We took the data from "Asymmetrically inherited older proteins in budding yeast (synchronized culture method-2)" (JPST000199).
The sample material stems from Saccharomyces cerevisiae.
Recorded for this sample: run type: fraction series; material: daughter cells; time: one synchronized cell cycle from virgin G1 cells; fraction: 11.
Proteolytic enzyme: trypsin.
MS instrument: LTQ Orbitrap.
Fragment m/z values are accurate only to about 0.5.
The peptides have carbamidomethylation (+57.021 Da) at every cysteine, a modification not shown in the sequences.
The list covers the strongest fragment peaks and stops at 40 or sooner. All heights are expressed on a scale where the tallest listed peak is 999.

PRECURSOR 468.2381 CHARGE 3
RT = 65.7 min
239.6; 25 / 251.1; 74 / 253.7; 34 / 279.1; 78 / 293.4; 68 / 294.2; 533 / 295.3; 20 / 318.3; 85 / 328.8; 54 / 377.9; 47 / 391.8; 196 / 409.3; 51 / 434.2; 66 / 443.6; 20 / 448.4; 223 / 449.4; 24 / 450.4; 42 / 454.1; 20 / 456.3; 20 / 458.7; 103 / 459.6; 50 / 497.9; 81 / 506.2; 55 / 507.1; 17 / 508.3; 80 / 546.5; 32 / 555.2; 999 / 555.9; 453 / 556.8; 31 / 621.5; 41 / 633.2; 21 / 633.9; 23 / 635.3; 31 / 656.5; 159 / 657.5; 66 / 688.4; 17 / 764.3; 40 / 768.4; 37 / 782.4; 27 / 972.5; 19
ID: HCAHEFIVDLR(+6.02)
Estimated confidence: 0.99
Chemical formula: C55[13C]6H93N19O17S; Cleavages seen: 7 of 10; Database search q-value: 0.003; From protein: Glycine dehydrogenase (decarboxylating), mitochondrial (GCV2, P49095); Order taken from the database: C2-H4, L10-R11
Fragment assignments: y2 294.2; y3 409.3; y4 508.3; y5 621.5; y6 768.4; y10(2+) 633.2; b4 506.2; b4(2+) 253.7; b5 635.3; b5(2+) 318.3; b6 782.4; b6(2+) 391.8; b7(2+) 448.4; b8(2+) 497.9; b9(2+) 555.2; b6-H2O 764.3; b4 13C 507.1